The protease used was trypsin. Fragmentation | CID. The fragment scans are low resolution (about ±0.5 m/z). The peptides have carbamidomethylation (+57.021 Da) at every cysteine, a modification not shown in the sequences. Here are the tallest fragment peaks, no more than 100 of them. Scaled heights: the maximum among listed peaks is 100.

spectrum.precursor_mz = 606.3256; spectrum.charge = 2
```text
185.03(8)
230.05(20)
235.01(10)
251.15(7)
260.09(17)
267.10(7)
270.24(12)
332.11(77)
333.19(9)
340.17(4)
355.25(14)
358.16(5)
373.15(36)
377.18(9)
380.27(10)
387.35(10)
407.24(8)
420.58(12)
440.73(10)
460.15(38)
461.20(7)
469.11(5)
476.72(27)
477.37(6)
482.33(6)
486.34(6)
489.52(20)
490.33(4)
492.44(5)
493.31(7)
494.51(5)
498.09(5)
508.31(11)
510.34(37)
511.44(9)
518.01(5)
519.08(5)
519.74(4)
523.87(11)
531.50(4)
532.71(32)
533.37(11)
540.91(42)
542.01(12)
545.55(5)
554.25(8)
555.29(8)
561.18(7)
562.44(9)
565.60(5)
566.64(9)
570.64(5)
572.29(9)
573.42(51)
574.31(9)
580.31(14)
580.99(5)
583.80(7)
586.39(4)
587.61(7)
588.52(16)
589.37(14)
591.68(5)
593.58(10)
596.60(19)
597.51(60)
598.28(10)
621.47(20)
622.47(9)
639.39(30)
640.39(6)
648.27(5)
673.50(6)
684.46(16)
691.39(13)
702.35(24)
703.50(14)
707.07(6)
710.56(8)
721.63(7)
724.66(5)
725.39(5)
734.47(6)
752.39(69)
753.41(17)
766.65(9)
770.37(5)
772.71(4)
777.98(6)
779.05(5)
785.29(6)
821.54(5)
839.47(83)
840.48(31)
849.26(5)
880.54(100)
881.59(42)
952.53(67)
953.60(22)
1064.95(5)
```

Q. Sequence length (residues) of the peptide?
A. Peptide length = 10 residues.

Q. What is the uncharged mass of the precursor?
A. The value is 1210.637 Da, the product of (m/z − 1.00728) and 2.

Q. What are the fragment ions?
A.
ion	m/z
y2	235.01
b2	260.09
y3	332.11
b3-H2O	355.25
b3	373.15
y4	460.15
y4 isotope	461.20
y8^2	476.72
a4	482.33
b4-NH3	493.31
b4	510.34
b4 isotope	511.44
b9^2	532.71
y9^2	540.91
y5	573.42
y5 isotope	574.31
prec-H2O^2	597.51
b5	639.39
b5 isotope	640.39
y6	702.35
y6 isotope	703.50
b6-H2O	734.47
b6	752.39
b6 isotope	753.41
y7	839.47
y7 isotope	840.48
b7	880.54
b7 isotope	881.59
y8	952.53
y8 isotope	953.60

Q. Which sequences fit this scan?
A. MKLHELKPSE
Assignment confidence: very strong

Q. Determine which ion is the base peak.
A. For m/z 880.54, the assignment is b7: the first 7 residues (MKLHELK), charge 1+.

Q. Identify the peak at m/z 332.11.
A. Ion: y3. m/z: 332.11. Corresponds to the last 3 residues (PSE), charge 1+.

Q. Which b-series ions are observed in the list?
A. b2, b3, b4, b5, b6, b7 and b9.

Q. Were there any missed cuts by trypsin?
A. 1, located after K2.